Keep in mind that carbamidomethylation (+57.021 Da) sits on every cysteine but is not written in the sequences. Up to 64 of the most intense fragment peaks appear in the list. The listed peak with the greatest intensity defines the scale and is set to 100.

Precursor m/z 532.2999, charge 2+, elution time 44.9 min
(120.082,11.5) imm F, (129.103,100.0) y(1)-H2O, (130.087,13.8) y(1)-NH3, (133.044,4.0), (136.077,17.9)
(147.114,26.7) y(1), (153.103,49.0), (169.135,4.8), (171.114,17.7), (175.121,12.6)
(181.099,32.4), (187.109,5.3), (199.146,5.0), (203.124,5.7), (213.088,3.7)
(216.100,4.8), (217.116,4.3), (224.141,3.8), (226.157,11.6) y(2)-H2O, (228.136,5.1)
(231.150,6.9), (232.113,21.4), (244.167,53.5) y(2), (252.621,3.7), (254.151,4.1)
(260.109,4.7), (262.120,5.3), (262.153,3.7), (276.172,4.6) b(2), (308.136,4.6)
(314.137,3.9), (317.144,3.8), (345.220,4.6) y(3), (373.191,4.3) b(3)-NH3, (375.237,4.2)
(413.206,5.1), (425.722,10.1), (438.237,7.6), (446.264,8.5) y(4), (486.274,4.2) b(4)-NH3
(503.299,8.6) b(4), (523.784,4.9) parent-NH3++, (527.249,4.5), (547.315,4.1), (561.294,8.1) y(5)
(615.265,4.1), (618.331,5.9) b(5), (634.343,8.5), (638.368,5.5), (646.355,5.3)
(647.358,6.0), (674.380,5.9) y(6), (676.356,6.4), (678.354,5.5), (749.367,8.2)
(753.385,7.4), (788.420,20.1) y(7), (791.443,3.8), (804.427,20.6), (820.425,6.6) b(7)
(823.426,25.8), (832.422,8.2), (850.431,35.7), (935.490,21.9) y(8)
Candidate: KFNIDTTPK
Estimated confidence: 0.90
Alternatives: nothing close
Molecular formula: C48H78N12O15; Share of listed intensity explained: 43%; Cleavages seen: 8 of 8; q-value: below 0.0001; Measured neutral mass: 1062.585 Da

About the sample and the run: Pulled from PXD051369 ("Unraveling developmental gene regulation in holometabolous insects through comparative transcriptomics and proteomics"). The sample analysed here came from Bombyx mori. Sample details: material: whole animal; time: egg, freshly laid (white); stage: egg. Enzyme used for proteolysis: trypsin. Spectra were acquired by HCD fragmentation; the instrument was Orbitrap Exploris 480.